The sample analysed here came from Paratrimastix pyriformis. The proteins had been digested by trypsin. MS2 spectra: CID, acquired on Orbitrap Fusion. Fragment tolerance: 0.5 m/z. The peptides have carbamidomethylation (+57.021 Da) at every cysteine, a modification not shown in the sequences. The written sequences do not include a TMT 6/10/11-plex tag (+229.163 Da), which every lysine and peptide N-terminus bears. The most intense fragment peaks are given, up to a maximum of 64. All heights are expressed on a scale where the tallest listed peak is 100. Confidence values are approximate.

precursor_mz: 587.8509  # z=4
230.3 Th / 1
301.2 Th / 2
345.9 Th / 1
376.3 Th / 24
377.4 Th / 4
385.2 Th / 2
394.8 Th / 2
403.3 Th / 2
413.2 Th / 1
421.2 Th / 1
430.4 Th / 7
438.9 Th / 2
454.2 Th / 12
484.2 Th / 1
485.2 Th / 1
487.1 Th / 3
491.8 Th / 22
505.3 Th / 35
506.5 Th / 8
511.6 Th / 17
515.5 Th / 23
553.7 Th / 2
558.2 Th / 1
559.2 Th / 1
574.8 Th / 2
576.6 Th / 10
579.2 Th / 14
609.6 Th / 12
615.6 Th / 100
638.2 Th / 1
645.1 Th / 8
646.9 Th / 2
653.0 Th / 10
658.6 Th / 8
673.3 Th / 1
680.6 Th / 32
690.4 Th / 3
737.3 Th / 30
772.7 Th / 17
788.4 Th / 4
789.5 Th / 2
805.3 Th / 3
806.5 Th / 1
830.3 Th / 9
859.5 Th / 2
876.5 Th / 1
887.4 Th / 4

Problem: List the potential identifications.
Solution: SFSLKPVAAIADNAEK
P(correct): 0.99
Alternative assignments: nothing close

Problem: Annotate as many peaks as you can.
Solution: y10++ = 615.6, y2 = 505.3, b9++ = 680.6, b10++ = 737.3, y1 = 376.3, b11++ = 772.7, b5++ = 511.6, b7++ = 609.6, y3 = 576.6, b12++ = 830.3, b8++ = 645.1, y2 13C = 506.5, y5-NH3 = 788.4, y1 13C = 377.4, y4 = 690.4, y5 = 805.3, y5-NH3 13C = 789.5, y6-NH3 = 859.5, y5 13C = 806.5

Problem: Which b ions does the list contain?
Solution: b5, b7, b8, b9, b10, b11 and b12.

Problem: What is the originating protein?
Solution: arginine--tRNA ligase (PAPYR_3916, A0ABQ8UKX4), residues 220 to 235.

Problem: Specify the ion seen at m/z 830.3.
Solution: m/z 830.3 is b12++: the first 12 residues (SFSLKPVAAIAD), charge 2+.